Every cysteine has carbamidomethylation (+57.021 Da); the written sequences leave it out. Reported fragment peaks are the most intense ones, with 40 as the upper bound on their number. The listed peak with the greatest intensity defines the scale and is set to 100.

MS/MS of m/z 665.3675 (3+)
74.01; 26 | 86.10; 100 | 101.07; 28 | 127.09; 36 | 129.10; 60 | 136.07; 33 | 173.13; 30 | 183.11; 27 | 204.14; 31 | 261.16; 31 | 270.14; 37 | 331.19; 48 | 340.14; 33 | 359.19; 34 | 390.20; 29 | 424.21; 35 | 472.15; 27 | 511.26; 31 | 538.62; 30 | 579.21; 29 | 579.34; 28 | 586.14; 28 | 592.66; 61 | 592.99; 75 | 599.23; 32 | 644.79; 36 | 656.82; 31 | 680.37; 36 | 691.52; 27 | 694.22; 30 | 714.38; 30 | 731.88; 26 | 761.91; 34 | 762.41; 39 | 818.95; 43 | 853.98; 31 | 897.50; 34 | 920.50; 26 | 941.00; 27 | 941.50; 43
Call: LSSAIYGDAK[Carbamyl]QIYPLRR
Certainty: 30%
Could also be: other 70%
Measured neutral mass: 1993.081 Da
Peak labels: 86.10 (imm. L/I), 136.07 (imm. Y), 173.13 (a2), 183.11 (b2-H2O), 270.14 (b3-H2O), 359.19 (b4), 680.37 (y11^2), 761.91 (y12^2), 762.41 (y12^2+i), 853.98 (y14^2), 897.50 (y15^2), 941.00 (y16^2), 941.50 (y16^2+i)

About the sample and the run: Derived from Haloferax mediterranei ATCC 33500. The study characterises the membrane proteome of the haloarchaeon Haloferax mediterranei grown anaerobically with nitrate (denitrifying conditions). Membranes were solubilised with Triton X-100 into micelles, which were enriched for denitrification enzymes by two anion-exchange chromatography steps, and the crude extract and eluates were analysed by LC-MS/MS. Conditions of this sample: strain: R-4 (ATCC 33500); material: membrane fraction (detergent micelles); genotype: wild type; treatment: anaerobic with 50 mM nitrate (denitrifying); time: 6 days anaerobic incubation; medium: 20% salt water with 0.5% yeast extract; extract: Triton X-100 solubilised membrane proteins; method: reversed-phase peptide LC, positive ESI QTOF, Auto MS/MS. The proteins had been digested by trypsin. The peptide ions were fragmented by CID.